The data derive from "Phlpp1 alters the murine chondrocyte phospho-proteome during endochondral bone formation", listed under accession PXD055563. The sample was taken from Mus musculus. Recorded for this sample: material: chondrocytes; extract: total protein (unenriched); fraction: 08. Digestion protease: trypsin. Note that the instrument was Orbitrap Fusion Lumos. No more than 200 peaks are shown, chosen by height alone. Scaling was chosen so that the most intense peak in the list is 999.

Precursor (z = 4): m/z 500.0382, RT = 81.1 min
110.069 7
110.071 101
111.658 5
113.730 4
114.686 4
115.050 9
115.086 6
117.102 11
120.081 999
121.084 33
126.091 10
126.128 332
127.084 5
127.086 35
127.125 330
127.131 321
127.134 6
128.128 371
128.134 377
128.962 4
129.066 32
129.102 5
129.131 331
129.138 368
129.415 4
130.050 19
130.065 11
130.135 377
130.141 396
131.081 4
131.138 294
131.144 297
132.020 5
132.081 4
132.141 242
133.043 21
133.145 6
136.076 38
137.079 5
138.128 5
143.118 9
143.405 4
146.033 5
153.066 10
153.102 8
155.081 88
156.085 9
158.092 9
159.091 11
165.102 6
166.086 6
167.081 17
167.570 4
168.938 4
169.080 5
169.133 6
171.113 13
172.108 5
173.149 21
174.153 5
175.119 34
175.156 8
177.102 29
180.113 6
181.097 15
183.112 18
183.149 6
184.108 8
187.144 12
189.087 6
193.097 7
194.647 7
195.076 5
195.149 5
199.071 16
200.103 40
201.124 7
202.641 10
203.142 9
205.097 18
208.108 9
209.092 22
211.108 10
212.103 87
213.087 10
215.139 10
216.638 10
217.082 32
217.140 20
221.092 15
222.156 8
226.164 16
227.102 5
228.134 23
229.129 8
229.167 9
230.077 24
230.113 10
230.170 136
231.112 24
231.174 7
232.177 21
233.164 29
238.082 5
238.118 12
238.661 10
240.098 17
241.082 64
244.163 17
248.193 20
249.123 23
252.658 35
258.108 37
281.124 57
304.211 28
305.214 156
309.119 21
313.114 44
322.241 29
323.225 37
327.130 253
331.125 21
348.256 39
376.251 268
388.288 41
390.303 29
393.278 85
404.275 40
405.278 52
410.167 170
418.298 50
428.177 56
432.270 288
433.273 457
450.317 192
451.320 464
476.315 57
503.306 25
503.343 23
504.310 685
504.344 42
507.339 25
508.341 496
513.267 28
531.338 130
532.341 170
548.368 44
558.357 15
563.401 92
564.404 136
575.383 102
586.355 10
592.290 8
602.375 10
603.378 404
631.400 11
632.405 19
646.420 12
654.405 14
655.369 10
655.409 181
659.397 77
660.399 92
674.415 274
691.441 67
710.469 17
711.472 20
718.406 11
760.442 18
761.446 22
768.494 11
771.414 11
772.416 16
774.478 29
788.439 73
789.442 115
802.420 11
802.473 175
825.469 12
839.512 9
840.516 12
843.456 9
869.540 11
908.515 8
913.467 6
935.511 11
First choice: [TMTpro]-AQVAQPGGDTIFGK[TMTpro]
Match probability: 0.99
Other contenders: nothing close
Mods: a TMTpro tag on the N-terminus and a TMTpro tag on K14
Chemical formula: C77[13C]14H147N19[15N]4O26
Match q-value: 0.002
Protein match: Adenosine 5'-monophosphoramidase HINT1 (Hint1, P70349)
Organism: Mus musculus
Measured neutral mass: 1996.124 Da
Order taken from the database: P6-D9
Annotated peaks:
115.050  int(GG)
120.081  imm(F)
121.084  imm(F) M+1
126.128  reporter ion
127.086  int(PG-CO)
127.125  reporter ion
127.131  reporter ion
127.134  reporter ion
128.128  reporter ion
128.134  reporter ion
129.131  reporter ion
129.138  reporter ion
130.135  reporter ion
130.141  reporter ion
131.138  reporter ion
131.144  reporter ion
132.141  reporter ion
133.145  reporter ion
143.118  int(VA-CO)
155.081  int(PG)
156.085  int(PG) M+1
171.113  int(VA)
172.108  int(AQ-CO)
177.102  int(FG-CO)
187.144  int(TI-CO)
189.087  int(DT-CO)
199.071  int(DT-H2O)
200.103  int(AQ)
205.097  int(FG)
212.103  int(PGG)
215.139  int(TI)
217.082  int(DT)
226.164  y1^2
228.134  int(QV)
230.077  int(GGD)
305.214  cleaved tag
327.130  int(PGGD)
331.125  int(GGDT)
348.256  a1
376.251  b1
428.177  int(PGGDT)
451.320  y1
476.315  a2
504.310  b2
508.341  y2
575.383  a3
586.355  b3-NH3
603.378  b3
646.420  a4
655.409  y3
674.415  b4
768.494  y4
774.478  a5
802.473  b5
869.540  y5